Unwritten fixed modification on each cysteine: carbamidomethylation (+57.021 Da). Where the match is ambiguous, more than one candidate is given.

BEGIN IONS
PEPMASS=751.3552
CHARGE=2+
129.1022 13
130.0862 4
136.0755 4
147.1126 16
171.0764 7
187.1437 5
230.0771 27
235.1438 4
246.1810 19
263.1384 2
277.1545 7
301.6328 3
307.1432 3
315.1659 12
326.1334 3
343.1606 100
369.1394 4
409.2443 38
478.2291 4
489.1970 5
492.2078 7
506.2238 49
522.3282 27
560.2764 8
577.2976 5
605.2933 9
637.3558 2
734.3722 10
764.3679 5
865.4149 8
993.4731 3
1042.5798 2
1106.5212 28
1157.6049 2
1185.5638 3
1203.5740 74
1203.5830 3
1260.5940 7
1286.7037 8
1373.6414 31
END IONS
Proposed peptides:
* GAP(+15.99)GPP(+15.99)GATGFP(+15.99)GASGR, 75%
* anything else, 25%
Explained peaks:
- 343.1606: internal P(+15.99)GAT
- 1203.5740: y_13
- 1373.6414: y_15
- 1106.5212: y_12
- 865.4149: y_9
- 560.2764: y_6
- 1260.5940: y_14
- 764.3679: y_8
- 993.4731: y_11
- 1185.5638: y_13-H2O

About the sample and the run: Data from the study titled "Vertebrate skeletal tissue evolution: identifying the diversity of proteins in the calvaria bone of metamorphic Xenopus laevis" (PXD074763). The sample originates from Xenopus laevis. The study characterises the protein composition of calvaria (frontoparietal) bone from metamorphic Xenopus laevis tadpoles, to compare variation between sister proteins produced by gene duplication. Bone matrix proteins were extracted sequentially with guanidine (E1) and then EDTA (E2) and analysed by shotgun proteomics. Sample conditions: material: calvaria bone (frontoparietal); time: stage NF60 (metamorphic tadpole). Enzymatic digestion was performed using trypsin. Data were collected on Q Exactive HF-X. These are deconvoluted peaks, so an ion of higher charge, the precursor included, can appear at its 1+ m/z.